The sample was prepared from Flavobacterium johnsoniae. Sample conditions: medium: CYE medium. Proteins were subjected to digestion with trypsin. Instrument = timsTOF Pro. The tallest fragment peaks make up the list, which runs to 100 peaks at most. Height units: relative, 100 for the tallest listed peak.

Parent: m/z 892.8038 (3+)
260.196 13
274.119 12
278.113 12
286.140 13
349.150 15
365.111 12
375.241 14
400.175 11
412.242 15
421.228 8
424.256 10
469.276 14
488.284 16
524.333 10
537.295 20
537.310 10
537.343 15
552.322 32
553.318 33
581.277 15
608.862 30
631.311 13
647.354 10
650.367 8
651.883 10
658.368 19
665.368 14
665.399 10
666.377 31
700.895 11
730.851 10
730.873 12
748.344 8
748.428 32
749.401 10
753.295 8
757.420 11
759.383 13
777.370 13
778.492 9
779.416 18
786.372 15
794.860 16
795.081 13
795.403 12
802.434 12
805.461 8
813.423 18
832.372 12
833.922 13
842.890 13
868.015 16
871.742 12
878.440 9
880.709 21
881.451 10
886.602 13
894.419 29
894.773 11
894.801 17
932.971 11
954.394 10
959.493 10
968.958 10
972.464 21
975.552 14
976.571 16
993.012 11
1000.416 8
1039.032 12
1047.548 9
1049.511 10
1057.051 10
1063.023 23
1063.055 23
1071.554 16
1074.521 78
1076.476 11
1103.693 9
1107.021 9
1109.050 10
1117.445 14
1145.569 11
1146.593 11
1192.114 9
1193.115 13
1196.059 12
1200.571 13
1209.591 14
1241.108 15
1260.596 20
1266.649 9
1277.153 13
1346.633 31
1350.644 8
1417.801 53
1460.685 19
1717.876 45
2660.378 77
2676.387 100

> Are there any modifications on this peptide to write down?
Nope.

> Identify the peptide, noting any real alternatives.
{"KYFLPVGGIIQNSNADFFQYNLK": 0.99}

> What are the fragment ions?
{"y2": 260.20, "b3-H2O": 421.23, "int(PVGGI)": 424.26, "int(IIQN)": 469.28, "b9^2+": 488.28, "y4": 537.31, "int(PVGGII)": 537.34, "b4": 552.32, "b11^2+": 608.86, "y5": 665.37, "b13-NH3^2+": 700.90, "y12^2+": 730.85, "b6": 748.43, "b14-H2O^2+": 757.42, "y13-NH3^2+": 786.37, "y13^2+": 794.86, "y6-NH3": 795.40, "b7": 805.46, "y14-NH3^2+": 842.89, "b17^2+": 932.97, "y7": 959.49, "b9": 975.55, "y19^2+": 1063.06, "y8": 1074.52, "y9": 1145.57, "y21^2+": 1193.12, "b21-NH3^2+": 1200.57, "y11": 1346.63, "b13": 1417.80, "y12": 1460.69, "b16": 1717.88, "p": 2676.39}

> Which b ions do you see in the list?
b4, b6, b7, b9, b11, b13, b16 and b17.

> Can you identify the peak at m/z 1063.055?
The identity of the m/z 1063.055 peak is y19^2+: the last 19 residues (PVGGIIQNSNADFFQYNLK), charge 2+.

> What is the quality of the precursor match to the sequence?
The computed m/z is 892.7989; the error is therefore +5.5 ppm.